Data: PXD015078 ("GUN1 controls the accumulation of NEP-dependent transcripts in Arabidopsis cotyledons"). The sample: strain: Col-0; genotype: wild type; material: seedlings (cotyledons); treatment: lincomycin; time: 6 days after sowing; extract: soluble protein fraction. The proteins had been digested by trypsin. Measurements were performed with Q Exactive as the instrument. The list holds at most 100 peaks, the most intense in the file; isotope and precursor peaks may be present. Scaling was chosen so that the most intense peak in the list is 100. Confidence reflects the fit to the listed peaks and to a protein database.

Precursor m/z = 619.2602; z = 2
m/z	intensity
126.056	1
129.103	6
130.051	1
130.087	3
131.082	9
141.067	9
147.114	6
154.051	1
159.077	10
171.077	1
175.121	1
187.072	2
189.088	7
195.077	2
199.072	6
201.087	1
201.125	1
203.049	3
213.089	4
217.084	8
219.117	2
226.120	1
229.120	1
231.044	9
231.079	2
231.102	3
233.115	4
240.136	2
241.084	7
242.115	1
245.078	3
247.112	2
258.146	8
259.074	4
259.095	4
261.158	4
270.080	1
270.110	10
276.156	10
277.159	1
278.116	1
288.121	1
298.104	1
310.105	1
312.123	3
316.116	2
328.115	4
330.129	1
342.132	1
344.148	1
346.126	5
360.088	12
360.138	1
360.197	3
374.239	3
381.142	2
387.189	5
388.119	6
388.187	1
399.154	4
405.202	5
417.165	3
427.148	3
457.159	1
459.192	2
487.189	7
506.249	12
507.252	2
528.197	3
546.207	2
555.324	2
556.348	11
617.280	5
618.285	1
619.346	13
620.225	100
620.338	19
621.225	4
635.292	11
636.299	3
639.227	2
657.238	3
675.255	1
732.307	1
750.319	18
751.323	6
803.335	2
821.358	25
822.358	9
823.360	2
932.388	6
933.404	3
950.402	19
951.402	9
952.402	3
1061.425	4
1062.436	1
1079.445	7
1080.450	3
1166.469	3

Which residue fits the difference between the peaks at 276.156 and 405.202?
The residue matching the gap of 129.046 is glutamate (E), residue mass 129.043.

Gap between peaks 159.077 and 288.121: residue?
The difference is 129.044, which corresponds to glutamate (E), residue mass 129.043.

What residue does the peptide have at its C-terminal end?
K, that is, lysine.

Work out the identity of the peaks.
147.114: y1 +K, 276.156: y2 +E, 405.202: y3 +E, 506.249: y4 +T, 635.292: y5 +E, 750.319: y6 +D, 821.358: y7 +A, 950.402: y8 +E, 1079.445: y9 +E, 1166.469: y10 +S, 159.077: b2 +AS, 288.121: b3 +E, 417.165: b4 +E, 129.103: y1-H2O, 130.087: y1-NH3, 258.146: y2-H2O, 387.189: y3-H2O, 617.280: y5-H2O, 732.307: y6-H2O, 932.388: y8-H2O, 1061.425: y9-H2O, 141.067: b2-H2O, 270.110: b3-H2O, 399.154: b4-H2O, 131.082: a2, 187.072: internal AD, 189.088: internal SE-CO, 199.072: internal SE-H2O, 201.087: internal EA, 217.084: internal SE, 241.084: internal EE-H2O, 245.078: internal DE, 259.095: internal EE, 298.104: internal EAD-H2O, 312.123: internal EEA-H2O, 316.116: internal EAD, 328.115: internal SEE-H2O, 330.129: internal EEA, 346.126: internal SEE, 277.159: y2 13C, 507.252: y4 13C, 618.285: y5-H2O 13C, 636.299: y5 13C, 751.323: y6 13C, 822.358: y7 13C, 823.360: y7 13C2, 951.402: y8 13C, 952.402: y8 13C2, 1062.436: y9-H2O 13C, 1080.450: y9 13C

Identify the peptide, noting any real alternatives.
1) ASEEADETEEK (confidence 0.99)

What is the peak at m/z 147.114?
m/z 147.114 is y1: the last residue (K), charge 1+.

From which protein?
Glutamate synthase 1 [NADH], chloroplastic (GLT1, Q9LV03), residues 1649 to 1659 (shared; other genes: 3).

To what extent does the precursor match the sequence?
Taking 619.2570 as the calculated m/z, the error equals +5.2 ppm.

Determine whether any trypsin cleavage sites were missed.
Zero.